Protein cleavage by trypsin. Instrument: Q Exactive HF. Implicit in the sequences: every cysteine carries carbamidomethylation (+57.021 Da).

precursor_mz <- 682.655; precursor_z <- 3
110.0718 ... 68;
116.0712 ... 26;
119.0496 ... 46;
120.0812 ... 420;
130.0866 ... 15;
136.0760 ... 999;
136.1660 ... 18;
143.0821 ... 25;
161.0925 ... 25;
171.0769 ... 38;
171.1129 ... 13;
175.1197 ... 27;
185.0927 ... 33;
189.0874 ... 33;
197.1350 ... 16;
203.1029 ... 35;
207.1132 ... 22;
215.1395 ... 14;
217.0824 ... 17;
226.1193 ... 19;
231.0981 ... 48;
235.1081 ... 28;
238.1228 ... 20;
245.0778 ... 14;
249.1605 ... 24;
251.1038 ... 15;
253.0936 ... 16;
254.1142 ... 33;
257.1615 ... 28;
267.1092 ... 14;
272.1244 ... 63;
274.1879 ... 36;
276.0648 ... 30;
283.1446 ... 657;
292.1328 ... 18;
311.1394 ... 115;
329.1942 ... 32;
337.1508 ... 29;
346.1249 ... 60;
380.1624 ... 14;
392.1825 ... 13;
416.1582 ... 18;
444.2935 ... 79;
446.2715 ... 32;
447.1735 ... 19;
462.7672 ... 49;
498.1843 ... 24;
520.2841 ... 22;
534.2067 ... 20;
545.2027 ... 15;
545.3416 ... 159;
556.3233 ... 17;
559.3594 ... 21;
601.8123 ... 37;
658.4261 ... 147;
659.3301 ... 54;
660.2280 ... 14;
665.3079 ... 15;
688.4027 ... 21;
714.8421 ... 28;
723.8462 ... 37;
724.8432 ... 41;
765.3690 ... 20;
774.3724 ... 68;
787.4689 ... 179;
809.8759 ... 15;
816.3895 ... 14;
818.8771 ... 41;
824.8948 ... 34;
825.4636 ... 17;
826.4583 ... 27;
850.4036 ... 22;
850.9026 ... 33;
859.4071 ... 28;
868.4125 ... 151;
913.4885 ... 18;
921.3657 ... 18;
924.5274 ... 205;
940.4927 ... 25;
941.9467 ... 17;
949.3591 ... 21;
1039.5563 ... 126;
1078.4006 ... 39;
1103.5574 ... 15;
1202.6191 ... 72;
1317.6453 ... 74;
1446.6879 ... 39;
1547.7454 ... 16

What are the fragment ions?
- y2, 274.1879
- y4, 444.2935
- y5, 545.3416
- y6, 658.4261
- y7, 787.4689
- y8, 924.5274
- y8++, 462.7672
- y9, 1039.5563
- y9++, 520.2841
- y10, 1202.6191
- y10++, 601.8123
- y11, 1317.6453
- y11++, 659.3301
- y12, 1446.6879
- y12++, 723.8462
- y13, 1547.7454
- y13++, 774.3724
- y14++, 824.8948
- y15++, 868.4125
- y16++, 941.9467
- b2, 311.1394
- y2-NH3, 257.1615
- y12-H2O++, 714.8421
- y13-H2O++, 765.3690
- y14-NH3++, 816.3895
- y15-H2O++, 859.4071
- b3-H2O, 380.1624
- a2, 283.1446
- internal-ST-CO, 161.0925
- internal-ST-H2O, 171.0769
- internal-GL, 171.1129
- internal-TT-H2O, 185.0927
- internal-ST, 189.0874
- internal-TT, 203.1029
- internal-FS-CO, 207.1132
- internal-IT, 215.1395
- internal-ED-CO, 217.0824
- internal-TE, 231.0981
- internal-FS, 235.1081
- internal-ED, 245.0778
- internal-DH, 253.0936
- internal-HE, 267.1092
- internal-TED, 346.1249
- internal-YDH, 416.1582
- internal-TTED, 447.1735
- internal-YDHE, 545.2027
- immonium H, 110.0718
- immonium F, 120.0812
- immonium Y, 136.0760

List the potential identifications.
* YFSTTEDYDHEITGLRV (confidence 99%)

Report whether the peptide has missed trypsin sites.
Yes, 1; the enzyme did not cut after R16.

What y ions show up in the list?
y2, y4, y5, y6, y7, y8, y9, y10, y11, y12, y13, y14, y15 and y16.

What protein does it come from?
Pancreatic adenocarcinoma up-regulated factor (ZG16B, Q96DA0), residues 27 to 43.

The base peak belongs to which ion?
m/z: 136.0760 | Ion: immonium Y | Description: the immonium ion of tyrosine